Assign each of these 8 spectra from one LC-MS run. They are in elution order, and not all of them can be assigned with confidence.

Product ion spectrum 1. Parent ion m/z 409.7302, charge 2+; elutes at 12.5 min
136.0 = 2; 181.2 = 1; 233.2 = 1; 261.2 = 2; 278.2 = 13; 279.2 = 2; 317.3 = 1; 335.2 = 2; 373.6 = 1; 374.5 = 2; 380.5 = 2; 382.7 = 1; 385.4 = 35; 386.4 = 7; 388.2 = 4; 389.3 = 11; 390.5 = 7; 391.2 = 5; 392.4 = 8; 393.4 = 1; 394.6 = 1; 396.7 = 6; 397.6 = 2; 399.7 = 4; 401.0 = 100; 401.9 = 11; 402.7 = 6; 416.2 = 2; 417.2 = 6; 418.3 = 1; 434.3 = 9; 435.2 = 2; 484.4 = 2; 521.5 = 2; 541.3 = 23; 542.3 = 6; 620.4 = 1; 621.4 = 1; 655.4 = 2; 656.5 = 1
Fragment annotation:
- 385.4: y3 +PIR
- 541.3: y5 +GV
- 278.2: b2 +YN
- 335.2: b3 +G
- 434.3: b4 +V
- 261.2: b2-NH3
- 416.2: b4-H2O
- 417.2: b4-NH3
- 401.0: parent-H2O^2
- 386.4: y3+i
- 418.3: b4-NH3+i
- 435.2: b4+i
- 542.3: y5+i
First choice: YNGVPIR
Reliability: 0.95

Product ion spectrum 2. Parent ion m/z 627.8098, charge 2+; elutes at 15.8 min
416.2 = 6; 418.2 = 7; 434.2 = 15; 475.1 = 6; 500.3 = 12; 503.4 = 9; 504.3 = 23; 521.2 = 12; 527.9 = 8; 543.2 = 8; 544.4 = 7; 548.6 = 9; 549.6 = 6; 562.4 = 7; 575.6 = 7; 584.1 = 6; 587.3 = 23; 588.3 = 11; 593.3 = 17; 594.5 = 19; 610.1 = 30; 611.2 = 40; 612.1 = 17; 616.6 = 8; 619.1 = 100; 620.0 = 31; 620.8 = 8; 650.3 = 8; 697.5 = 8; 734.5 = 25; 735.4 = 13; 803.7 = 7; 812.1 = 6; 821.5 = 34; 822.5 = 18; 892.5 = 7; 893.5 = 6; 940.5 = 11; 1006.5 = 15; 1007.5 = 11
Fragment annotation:
- 500.3: y5
- 587.3: y6 +S
- 734.5: y7 +F
- 821.5: y8 +S
- 892.5: y9 +A
- 1006.5: y10 +N
- 434.2: b4
- 521.2: b5 +S
- 416.2: b4-H2O
- 503.4: b5-H2O
- 504.3: b5-NH3
- 650.3: b6-H2O
- 619.1: parent-H2O^2
- 588.3: y6+i
- 735.4: y7+i
- 822.5: y8+i
- 1007.5: y10+i
First choice: FTNASFSPNAAK
Reliability: 0.99

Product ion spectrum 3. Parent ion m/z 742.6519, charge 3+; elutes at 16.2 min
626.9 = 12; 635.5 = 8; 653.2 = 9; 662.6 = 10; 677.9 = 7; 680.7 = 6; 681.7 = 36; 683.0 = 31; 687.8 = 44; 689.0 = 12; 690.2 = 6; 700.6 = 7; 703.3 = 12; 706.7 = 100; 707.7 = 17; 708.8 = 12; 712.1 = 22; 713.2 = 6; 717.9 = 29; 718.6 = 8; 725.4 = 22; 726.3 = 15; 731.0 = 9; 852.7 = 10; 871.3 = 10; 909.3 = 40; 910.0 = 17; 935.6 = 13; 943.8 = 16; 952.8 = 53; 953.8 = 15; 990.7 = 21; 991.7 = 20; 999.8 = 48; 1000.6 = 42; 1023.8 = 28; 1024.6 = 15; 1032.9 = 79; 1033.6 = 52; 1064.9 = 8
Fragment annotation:
- 999.8: y18^2
- 626.9: b11^2
- 662.6: b12^2 +A
- 852.7: b15^2 +ENH
- 909.3: b16^2 +I
- 952.8: b17^2 +S
- 635.5: b17^3
- 1032.9: b18^2 +C[Carbamidomethyl]
- 653.2: y12^2 or b12-H2O^2
- 717.9: b13-H2O^2 or b19^3
First choice: VEEEGQHITNDAENHISC[Carbamidomethyl]SG
Reliability: 0.90

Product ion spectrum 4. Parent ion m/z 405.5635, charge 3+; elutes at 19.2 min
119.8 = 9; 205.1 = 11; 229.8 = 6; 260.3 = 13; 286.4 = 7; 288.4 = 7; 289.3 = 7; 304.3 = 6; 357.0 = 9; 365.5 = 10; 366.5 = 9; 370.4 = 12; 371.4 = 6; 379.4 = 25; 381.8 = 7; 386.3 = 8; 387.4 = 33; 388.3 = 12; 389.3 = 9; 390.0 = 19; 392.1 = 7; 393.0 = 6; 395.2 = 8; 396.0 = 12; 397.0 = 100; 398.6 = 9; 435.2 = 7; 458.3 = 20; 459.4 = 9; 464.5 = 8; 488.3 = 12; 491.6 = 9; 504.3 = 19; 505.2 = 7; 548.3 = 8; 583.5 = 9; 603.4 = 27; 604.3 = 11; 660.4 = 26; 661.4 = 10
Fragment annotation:
- 288.4: y2 +LR
- 387.4: y3 +V
- 458.3: y4 +A
- 229.8: y4^2
- 286.4: y5^2 +L
- 386.3: b4
- 379.4: b7^2 +EEL
- 464.5: b9^2 +AV
- 370.4: b7-H2O^2 or y3-NH3
- 388.3: y3+i
First choice: GKAEEELAVLR
Reliability: 0.98

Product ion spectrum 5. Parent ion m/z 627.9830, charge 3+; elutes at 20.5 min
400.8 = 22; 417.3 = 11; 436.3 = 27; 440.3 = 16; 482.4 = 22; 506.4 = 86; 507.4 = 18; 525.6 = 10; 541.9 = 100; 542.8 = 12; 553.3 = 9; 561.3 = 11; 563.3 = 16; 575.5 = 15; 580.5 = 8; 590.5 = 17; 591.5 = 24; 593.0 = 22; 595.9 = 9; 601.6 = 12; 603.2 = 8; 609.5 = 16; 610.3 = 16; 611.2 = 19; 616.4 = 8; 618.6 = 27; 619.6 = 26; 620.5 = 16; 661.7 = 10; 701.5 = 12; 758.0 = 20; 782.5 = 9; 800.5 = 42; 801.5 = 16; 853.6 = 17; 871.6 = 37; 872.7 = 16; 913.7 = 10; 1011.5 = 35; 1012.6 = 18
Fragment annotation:
- 561.3: y5
- 1011.5: y10
- 506.4: y10^2
- 541.9: y11^2 +A
- 591.5: y12^2 +V
- 701.5: b7
- 800.5: b8 +V
- 871.6: b9 +A
- 436.3: b9^2
- 661.7: b14^2
- 801.5: b8+i
- 872.7: b9+i
- 1012.6: y10+i
First choice: TEASQALVAPPANAVGDDR
Reliability: 0.60
Alternative assignments: something unlisted [0.40]

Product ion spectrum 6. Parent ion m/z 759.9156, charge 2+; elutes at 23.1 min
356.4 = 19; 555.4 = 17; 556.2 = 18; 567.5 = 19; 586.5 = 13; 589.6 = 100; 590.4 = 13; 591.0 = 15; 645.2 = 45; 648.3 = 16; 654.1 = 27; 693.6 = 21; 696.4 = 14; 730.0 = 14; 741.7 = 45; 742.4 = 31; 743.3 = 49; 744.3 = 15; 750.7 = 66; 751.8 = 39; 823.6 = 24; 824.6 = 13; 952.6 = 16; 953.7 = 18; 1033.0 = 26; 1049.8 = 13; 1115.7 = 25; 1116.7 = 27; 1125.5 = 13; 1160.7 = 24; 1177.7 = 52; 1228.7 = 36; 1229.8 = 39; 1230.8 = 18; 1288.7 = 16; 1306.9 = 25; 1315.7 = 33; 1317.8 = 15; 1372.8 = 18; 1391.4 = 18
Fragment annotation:
- 567.5: y5
- 696.4: y6 +E
- 1177.7: y10
- 589.6: y10^2
- 1306.9: y11 +E
- 654.1: y11^2
- 823.6: b7
- 952.6: b8 +E
- 1115.7: b9 +Y
- 1228.7: b10 +L
- 1315.7: b11 +S
- 1372.8: b12 +G
- 1160.7: y10-NH3
- 1288.7: y11-H2O
- 750.7: parent-H2O^2
- 824.6: b7+i
First choice: VLEPLRDEYLSGK
Reliability: 0.99

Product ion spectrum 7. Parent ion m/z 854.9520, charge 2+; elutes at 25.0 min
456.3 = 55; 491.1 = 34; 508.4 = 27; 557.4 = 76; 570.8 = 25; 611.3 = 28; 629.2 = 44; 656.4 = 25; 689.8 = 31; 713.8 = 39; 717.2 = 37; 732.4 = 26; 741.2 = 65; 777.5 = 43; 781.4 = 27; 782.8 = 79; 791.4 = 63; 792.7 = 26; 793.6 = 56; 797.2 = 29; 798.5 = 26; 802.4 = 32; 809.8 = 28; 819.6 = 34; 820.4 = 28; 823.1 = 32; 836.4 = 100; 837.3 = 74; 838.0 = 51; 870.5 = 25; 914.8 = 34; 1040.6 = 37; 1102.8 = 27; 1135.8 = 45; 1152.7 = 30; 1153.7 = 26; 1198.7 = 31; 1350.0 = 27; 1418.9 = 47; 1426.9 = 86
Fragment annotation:
- 557.4: y5
- 870.5: y8 +ELA
- 1040.6: y10 +AV
- 791.4: y16^2
- 819.6: y17^2 +G
- 1152.7: b13
- 611.3: y6-NH3
- 1153.7: b13+i
First choice: AGTPVAGDAVELAPADVR
Reliability: 0.90

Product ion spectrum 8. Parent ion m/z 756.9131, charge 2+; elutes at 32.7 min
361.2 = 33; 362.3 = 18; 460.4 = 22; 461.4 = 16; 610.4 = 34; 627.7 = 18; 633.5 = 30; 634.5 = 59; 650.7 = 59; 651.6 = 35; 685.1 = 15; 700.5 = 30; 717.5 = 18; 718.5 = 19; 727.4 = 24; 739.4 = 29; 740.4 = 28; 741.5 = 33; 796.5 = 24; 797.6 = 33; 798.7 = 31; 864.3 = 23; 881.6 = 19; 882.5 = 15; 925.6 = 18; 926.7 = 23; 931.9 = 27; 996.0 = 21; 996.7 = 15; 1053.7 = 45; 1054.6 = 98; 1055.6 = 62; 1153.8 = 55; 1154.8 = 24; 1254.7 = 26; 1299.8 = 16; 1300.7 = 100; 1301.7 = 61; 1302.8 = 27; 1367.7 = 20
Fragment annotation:
- 633.5: y5
- 796.5: y6 +Y
- 925.6: y7 +E
- 1053.7: y8 +Q
- 1299.8: y10 +FV
- 650.7: y10^2
- 361.2: b3 +NVF
- 460.4: b4 +V
- 717.5: b6 +QE
First choice: NVFVQEYPLYLK
Reliability: 0.85
Alternative assignments: something unlisted [0.15]

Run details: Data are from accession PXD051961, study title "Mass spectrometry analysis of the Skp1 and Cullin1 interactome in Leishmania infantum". Source organism: Leishmania infantum. Promastigote NP-40 lysates (20 mg protein) immunoprecipitated with anti-myc beads, on-bead trypsin digestion, C18 StageTip desalting; EASY-nLC PicoFrit C18 65 min gradient, Orbitrap Velos DDA top20 CID; Proteome Discoverer/Sequest. Enzymatic digestion was performed using trypsin. Recorded with CID fragmentation (instrument: LTQ Orbitrap Velos). The fragment scans are low resolution (about ±0.5 m/z).